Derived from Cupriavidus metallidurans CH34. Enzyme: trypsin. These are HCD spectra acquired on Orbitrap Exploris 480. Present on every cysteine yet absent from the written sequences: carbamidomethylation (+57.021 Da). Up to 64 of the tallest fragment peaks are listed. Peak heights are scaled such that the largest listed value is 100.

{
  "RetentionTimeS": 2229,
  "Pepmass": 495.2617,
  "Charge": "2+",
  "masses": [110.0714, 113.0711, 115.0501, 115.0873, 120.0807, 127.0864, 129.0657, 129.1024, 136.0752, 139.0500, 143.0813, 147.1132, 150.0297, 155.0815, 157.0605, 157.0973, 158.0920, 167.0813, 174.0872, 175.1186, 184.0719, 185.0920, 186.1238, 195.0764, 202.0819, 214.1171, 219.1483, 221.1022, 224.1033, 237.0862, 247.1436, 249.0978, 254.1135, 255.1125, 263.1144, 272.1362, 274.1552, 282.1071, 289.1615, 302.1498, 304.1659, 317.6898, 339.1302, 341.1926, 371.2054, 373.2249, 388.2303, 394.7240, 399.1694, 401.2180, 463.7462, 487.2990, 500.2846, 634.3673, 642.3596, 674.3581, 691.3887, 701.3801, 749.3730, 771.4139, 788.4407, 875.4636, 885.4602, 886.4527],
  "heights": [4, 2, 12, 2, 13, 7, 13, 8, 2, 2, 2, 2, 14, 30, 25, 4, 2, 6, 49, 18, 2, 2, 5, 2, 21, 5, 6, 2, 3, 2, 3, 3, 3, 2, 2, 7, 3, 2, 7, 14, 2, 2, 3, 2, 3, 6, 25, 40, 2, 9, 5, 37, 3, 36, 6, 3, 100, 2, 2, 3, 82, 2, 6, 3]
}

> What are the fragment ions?
175.1186 [y1], 289.1615 [y2], 388.2303 [y3], 487.2990 [y4], 634.3673 [y5], 317.6898 [y5++], 691.3887 [y6], 788.4407 [y7], 394.7240 [y7++], 202.0819 [b2], 158.0920 [y1-NH3], 272.1362 [y2-NH3], 371.2054 [y3-NH3], 674.3581 [y6-NH3], 771.4139 [y7-NH3], 184.0719 [b2-H2O], 282.1071 [b3-NH3], 339.1302 [b4-NH3], 174.0872 [a2], 127.0864 [internal PG-CO], 155.0815 [internal PG], 157.0973 [internal SP-CO], 167.0813 [internal SP-H2O], 185.0920 [internal SP], 186.1238 [internal VN-CO], 214.1171 [internal VN], 219.1483 [internal FV-CO], 247.1436 [internal FV], 302.1498 [internal PGF], 304.1659 [internal GFV], 401.2180 [internal PGFV], 500.2846 [internal PGFVV], 120.0807 [imm. F]

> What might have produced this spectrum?
#1 NSPGFVVNR: confident, 99%

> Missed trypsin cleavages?
None were missed.

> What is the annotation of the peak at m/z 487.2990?
The identity of the m/z 487.2990 peak is y4: the last 4 residues (VVNR), charge 1+.

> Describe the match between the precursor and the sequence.
Against the calculated m/z of 495.2618, the error is -0.2 ppm.